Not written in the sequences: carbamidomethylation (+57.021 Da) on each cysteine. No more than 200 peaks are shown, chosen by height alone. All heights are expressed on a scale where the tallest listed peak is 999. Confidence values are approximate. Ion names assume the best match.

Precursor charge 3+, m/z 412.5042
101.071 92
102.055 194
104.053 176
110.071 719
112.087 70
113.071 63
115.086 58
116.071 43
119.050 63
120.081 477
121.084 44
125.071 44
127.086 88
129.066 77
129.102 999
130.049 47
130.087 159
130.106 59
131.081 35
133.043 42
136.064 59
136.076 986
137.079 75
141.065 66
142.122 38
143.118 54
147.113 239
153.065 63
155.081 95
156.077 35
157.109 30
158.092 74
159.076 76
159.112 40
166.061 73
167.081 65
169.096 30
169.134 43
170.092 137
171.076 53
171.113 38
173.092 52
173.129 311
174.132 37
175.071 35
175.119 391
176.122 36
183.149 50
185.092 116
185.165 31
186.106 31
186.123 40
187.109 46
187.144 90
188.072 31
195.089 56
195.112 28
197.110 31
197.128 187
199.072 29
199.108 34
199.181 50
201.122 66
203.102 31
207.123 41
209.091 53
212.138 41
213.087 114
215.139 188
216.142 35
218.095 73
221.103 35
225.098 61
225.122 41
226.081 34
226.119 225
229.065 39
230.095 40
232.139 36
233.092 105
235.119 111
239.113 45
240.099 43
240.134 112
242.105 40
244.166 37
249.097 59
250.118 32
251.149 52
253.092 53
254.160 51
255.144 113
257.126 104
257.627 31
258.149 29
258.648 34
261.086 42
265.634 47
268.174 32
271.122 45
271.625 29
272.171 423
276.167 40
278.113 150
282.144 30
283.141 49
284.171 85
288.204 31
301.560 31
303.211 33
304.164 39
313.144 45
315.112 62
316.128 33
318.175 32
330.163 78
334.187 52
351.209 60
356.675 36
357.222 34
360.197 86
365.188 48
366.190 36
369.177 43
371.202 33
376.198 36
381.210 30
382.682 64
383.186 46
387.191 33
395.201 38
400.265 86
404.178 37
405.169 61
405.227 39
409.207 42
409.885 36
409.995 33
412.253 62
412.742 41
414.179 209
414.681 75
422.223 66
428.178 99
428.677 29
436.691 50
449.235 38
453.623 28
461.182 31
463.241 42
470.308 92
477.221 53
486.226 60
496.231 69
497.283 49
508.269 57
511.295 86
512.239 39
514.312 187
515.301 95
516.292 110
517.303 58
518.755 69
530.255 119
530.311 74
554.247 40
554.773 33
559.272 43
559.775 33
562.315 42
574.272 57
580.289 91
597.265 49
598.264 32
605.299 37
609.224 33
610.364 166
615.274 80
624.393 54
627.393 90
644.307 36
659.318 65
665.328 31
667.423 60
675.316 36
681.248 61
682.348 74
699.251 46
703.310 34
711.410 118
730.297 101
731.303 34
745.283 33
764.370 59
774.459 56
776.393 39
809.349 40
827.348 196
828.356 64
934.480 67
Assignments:
- y1 +K, 147.113
- y2 +H, 284.171
- y3 +S, 371.202
- y3^2, 186.106
- y4 +D, 486.226
- y5 +E, 615.274
- y6 +D, 730.297
- y7 +P, 827.348
- y7^2, 414.179
- b2 +YN, 278.113
- y1-H2O, 129.102
- y1-NH3, 130.087
- y5-H2O, 597.265
- y7-H2O, 809.349
- y7-H2O^2, 405.169
- b2-NH3, 261.086
- a2, 250.118
- internal PDEDSH, 681.248
- E immonium, 102.055
- M immonium, 104.053
- H immonium, 110.071
- Y immonium, 136.076
- y1-H2O 13C, 130.106
- Y immonium 13C, 137.079
- y7^2 13C, 414.681
- y5-H2O 13C, 598.264
- y6 13C, 731.303
- y7 13C, 828.356
Sequences that fit:
- YNMPDEDSHK, high, 99%
Chemical formula: C51H74N14O20S | Calculated monoisotopic mass: 1234.4925 Da | Error: -1.4 ppm | Explained intensity: 31% | Observed mass: 1234.491 Da

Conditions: The sample is from Dreissena rostriformis bugensis. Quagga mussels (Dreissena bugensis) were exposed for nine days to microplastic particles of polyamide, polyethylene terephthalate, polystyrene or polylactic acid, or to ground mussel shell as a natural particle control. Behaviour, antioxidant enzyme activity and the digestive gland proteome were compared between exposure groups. Recorded for this sample: material: digestive gland. Protease for the digest: trypsin. Acquisition instrument: Q Exactive HF-X.